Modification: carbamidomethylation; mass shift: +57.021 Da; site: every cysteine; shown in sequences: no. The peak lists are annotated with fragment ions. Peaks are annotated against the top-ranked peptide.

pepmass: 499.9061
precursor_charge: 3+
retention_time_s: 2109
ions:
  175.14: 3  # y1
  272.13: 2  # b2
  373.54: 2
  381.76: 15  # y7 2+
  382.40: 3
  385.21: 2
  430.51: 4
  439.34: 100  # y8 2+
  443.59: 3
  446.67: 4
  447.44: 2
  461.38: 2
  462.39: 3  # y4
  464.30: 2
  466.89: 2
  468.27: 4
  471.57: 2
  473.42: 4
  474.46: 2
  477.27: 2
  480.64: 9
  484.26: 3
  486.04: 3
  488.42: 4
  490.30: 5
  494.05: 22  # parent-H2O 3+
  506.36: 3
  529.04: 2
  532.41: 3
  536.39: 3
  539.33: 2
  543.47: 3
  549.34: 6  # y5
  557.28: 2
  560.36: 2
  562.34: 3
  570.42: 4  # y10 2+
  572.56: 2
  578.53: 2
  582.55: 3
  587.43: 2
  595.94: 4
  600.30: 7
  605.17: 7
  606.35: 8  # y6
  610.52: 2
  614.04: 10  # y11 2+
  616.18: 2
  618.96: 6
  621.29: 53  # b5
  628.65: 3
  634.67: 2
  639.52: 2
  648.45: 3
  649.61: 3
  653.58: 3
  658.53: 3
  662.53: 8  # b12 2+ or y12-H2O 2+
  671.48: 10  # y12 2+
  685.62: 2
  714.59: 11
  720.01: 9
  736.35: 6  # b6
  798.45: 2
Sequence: RDSFDDRGSSLSR
Est. probability: 99%
Other candidates: -
Mods: none | Formula: C59H96N22O24 | Calculated monoisotopic mass: 1496.6968 Da | Error: -0.2 ppm | Share of listed intensity explained: 60% | Protein's organism: Pogona vitticeps | Precursor neutral mass: 1496.696 Da

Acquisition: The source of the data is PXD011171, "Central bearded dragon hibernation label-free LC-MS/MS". The sample was taken from Pogona vitticeps. Proteolytic enzyme: trypsin. Run on Orbitrap Fusion Lumos. Fragment masses are of low resolution, good to about 0.5 m/z.